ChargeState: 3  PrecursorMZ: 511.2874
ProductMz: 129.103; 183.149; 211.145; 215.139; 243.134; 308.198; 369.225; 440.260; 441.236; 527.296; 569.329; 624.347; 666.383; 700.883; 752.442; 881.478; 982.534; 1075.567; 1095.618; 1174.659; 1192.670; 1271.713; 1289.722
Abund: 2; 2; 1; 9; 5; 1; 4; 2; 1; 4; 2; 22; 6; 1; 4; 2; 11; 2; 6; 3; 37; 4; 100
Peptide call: LEPPITEKPSAPPR, probability 0.99
PTMs: none | Chemical formula: C69H114N18O21 | Theoretical neutral mass: 1530.8406 Da | Bonds covered: 10 of 13 | Residues the ladder does not order: L1-E2, P12-R14
Ion assignments: 369.225 = y3; 440.260 = y4; 527.296 = y5; 624.347 = y6; 752.442 = y7; 881.478 = y8; 982.534 = y9; 1095.618 = y10; 1192.670 = y11; 1289.722 = y12; 243.134 = b2; 1174.659 = y11-H2O; 1271.713 = y12-H2O; 700.883 = y13-H2O 2+; 1075.567 = b10-NH3; 215.139 = a2; 183.149 = PI-CO internal; 211.145 = PI internal; 308.198 = PPI internal; 441.236 = PITE internal; 569.329 = PITEK internal; 666.383 = PPITEK internal

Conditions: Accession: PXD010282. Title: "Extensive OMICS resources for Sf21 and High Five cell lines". Species in the dataset: Spodoptera frugiperda and Trichoplusia ni. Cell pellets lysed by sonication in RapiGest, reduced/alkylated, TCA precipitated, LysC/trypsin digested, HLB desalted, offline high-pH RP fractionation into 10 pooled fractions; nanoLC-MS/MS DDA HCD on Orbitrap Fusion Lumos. Sample conditions: strain: High Five; material: cells; extract: tryptic peptides, high pH reversed-phase prefractionated; method: MaxQuant Andromeda peak list, HCD FTMS. The digest was prepared with trypsin. Fragments with a clear isotope pattern were recalculated as singly charged ions.